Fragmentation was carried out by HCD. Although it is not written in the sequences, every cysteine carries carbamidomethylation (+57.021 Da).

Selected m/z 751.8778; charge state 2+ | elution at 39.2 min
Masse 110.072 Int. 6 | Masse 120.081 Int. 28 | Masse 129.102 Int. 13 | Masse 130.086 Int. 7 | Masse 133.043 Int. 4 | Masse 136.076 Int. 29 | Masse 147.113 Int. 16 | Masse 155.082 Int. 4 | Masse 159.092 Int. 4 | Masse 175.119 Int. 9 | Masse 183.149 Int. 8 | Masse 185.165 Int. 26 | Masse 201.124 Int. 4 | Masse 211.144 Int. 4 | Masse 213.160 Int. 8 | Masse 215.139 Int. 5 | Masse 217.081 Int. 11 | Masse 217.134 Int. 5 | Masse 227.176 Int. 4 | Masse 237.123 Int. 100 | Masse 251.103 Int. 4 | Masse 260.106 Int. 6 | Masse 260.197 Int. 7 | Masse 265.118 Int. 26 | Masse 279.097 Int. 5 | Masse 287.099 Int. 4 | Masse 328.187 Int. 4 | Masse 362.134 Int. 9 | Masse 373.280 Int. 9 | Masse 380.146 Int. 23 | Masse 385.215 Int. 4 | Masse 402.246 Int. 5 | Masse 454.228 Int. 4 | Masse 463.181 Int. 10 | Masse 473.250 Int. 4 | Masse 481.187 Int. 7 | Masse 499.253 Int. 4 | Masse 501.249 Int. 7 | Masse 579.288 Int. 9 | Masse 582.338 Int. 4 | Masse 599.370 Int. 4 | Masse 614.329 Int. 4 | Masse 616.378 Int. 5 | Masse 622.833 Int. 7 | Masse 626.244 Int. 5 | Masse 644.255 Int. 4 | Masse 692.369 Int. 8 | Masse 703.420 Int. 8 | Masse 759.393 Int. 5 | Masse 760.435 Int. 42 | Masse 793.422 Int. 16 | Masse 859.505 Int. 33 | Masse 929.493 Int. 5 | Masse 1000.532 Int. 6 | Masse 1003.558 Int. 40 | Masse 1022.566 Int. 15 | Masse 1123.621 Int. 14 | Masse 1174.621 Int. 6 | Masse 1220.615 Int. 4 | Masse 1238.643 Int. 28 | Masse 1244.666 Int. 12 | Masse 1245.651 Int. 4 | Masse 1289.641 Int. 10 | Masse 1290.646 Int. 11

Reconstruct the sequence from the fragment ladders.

Precursor: m/z 751.8778; charge: 2+; neutral mass: 1501.741 Da.

From a start of water plus a proton (19.018), the y ions read from the C-terminal end:
y1 147.113: +128.095 = K
y2 260.197: +113.084 = L/I
y3 373.280: +113.083 = L/I
y5 616.378: +243.098 = a gap that fits D + Q, or E + N, or G + W (order open)
y6 703.420: +87.042 = S
y7 760.435: +57.015 = G
y8 859.505: +99.070 = V
y9 1022.566: +163.061 = Y
y10 1123.621: +101.055 = T
y11 1238.643: +115.022 = D
Gap from the last y ion to MH+: 264.11 = a gap that fits T + Y (order open)

From a start of one proton (1.007), the b ions read from the N-terminal end:
b2 265.118: +264.111 = a gap that fits T + Y (order open)
b3 380.146: +115.028 = D
b4 481.187: +101.041 = T
b5 644.255: +163.068 = Y

These steps get as far as <264.111>DTYVGS<243.098>LLK, leaving the gaps open. Leu and Ile weigh the same, so both are written L.

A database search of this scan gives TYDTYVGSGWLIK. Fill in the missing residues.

Gap 264.111 -> TY (264.111)
Gap 243.098 -> GW (243.101)
Peptide mass: 1501.745 Da (calculated).

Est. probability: 99%
Marked peaks:
ion	m/z
y(1)-H2O	129.102
y(1)-NH3	130.086
Imm-Y	136.076
y(1)	147.113
Imm-W	159.092
int. DT	217.081
int. LI	227.176
a(2)	237.123
int. YD-CO	251.103
y(2)	260.197
b(2)	265.118
int. YD	279.097
b(3)-H2O	362.134
y(3)	373.280
b(3)	380.146
b(4)-H2O	463.181
b(4)	481.187
y(5)	616.378
b(5)-H2O	626.244
b(5)	644.255
y(6)	703.420
y(7)	760.435
y(8)	859.505
y(9)	1022.566
y(10)	1123.621
y(11)	1238.643